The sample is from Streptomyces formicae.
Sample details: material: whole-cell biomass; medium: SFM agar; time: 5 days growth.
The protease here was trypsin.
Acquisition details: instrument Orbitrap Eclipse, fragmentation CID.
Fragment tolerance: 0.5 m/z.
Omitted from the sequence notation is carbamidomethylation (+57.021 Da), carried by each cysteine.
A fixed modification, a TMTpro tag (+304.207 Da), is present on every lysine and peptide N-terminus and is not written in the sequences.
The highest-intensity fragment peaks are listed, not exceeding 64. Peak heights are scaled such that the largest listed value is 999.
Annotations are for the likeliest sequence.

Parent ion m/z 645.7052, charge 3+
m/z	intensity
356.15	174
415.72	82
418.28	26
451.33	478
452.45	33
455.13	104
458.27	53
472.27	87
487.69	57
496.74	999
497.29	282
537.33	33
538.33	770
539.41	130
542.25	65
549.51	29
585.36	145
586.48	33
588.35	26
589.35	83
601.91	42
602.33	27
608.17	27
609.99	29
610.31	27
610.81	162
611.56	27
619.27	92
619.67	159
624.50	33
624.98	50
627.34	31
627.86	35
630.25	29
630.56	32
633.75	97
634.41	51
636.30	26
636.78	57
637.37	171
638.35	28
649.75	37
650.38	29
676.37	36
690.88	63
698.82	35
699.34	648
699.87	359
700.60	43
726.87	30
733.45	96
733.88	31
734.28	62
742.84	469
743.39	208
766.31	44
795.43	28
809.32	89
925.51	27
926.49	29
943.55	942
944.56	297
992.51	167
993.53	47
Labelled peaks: 451.33: y1, 538.33: y2, 637.37: y3, 992.51: y6, 496.74: y6^2, 601.91: y8^2, 418.28: b1, 589.35: b3, 676.37: b4, 733.45: b5, 415.72: b6^2, 943.55: b7, 472.27: b7^2, 585.36: b9^2, 699.34: b11^2, 742.84: b12^2, 925.51: b7-H2O, 452.45: y1+i, 539.41: y2+i, 638.35: y3+i, 944.56: b7+i, 993.53: y6+i
Putative peptide: IGNSGPLPEEVSK (prob. 99%)
Calculated mass: 1934.0970 Da | Share of listed intensity explained: 66% | Termini: one end was not made by the enzyme